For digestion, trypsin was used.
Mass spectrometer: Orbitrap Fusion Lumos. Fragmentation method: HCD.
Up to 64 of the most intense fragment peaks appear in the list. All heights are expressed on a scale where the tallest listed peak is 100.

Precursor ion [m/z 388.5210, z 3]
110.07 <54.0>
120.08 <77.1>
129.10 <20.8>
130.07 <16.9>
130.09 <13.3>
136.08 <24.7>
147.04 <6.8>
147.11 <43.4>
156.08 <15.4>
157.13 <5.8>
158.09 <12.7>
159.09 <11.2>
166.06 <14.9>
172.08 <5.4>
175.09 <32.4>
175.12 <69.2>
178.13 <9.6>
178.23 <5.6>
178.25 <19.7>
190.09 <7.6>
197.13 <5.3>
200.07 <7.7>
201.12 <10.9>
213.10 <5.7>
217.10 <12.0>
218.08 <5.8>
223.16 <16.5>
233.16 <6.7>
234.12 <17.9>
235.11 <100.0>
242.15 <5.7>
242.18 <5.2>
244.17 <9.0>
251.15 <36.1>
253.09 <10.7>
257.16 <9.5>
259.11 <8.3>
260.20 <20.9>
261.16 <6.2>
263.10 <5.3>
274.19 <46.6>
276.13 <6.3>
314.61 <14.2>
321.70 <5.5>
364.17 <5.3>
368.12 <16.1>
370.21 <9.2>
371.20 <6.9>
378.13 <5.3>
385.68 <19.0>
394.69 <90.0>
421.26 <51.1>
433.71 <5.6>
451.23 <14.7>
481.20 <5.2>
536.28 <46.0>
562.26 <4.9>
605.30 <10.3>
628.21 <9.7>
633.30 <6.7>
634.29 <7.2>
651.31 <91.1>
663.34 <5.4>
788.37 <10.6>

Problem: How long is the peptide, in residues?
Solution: 9 residues in total.

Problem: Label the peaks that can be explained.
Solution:
175.12 y1 +R
274.19 y2 +V
421.26 y3 +F
536.28 y4 +D
651.31 y5 +D
788.37 y6 +H
394.69 y6^2+
451.23 y7^2+ +L
263.10 b2 +DF
158.09 y1-NH3
257.16 y2-NH3
633.30 y5-H2O
634.29 y5-NH3
385.68 y6-H2O^2+
235.11 a2
223.16 internal LH-CO
233.16 internal FL-CO
251.15 internal LH
253.09 internal HD
261.16 internal FL
368.12 internal HDD
378.13 internal DDF
481.20 internal LHDD
110.07 H immonium
120.08 F immonium

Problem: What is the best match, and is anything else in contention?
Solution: DFLHDDFVR
Estimated probability: 0.99
Alternatives: nothing close

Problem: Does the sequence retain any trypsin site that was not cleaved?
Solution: None.